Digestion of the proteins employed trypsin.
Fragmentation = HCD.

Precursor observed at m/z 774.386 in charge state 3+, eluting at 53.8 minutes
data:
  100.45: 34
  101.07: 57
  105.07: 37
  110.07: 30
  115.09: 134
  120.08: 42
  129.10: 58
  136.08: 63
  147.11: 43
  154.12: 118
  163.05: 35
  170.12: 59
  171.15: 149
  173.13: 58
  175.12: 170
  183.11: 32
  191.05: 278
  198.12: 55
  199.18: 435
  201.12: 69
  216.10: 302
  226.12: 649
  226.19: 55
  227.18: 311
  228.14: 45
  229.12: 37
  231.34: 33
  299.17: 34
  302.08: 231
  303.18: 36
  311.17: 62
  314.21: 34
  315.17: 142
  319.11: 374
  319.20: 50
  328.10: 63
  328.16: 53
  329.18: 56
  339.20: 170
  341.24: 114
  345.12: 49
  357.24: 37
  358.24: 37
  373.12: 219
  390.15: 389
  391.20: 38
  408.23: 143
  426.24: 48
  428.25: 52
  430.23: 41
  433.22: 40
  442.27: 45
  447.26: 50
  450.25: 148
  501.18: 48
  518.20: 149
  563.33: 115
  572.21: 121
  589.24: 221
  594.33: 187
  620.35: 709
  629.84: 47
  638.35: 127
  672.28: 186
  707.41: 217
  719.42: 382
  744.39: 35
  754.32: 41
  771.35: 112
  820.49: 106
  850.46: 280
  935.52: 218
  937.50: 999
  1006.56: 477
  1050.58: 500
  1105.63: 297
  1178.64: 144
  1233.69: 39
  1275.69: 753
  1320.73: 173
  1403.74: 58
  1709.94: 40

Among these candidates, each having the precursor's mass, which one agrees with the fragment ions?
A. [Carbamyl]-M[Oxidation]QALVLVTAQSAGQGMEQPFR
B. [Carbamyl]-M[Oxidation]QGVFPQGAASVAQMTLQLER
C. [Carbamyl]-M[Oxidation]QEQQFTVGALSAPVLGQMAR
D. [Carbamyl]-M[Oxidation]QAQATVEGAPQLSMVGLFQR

Option D.

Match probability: 0.90
Fragment annotation:
immonium Q 101.07
immonium F 120.08
a1 163.05
int. TV-CO 173.13
y1 175.12
int. TV-H2O 183.11
b1 191.05
int. PQ-CO 198.12
int. TV 201.12
int. PQ 226.12
int. VE 229.12
b2-NH3 302.08
y2 303.18
int. QLS-H2O 311.17
b2 319.11
int. QAQ 328.16
int. QLS 329.18
int. PQL 339.20
b3-NH3 373.12
b3 390.15
int. PQLS 426.24
y3-NH3 433.22
y3 450.25
b4-NH3 501.18
b4 518.20
y4 563.33
b5-NH3 572.21
b5 589.24
y5 620.35
y11-NH3++ 629.84
y11++ 638.35
b6-H2O 672.28
y6 719.42
b7-H2O 771.35
y7 850.46
y8 937.50
y9 1050.58
y10 1178.64
y11 1275.69
y13 1403.74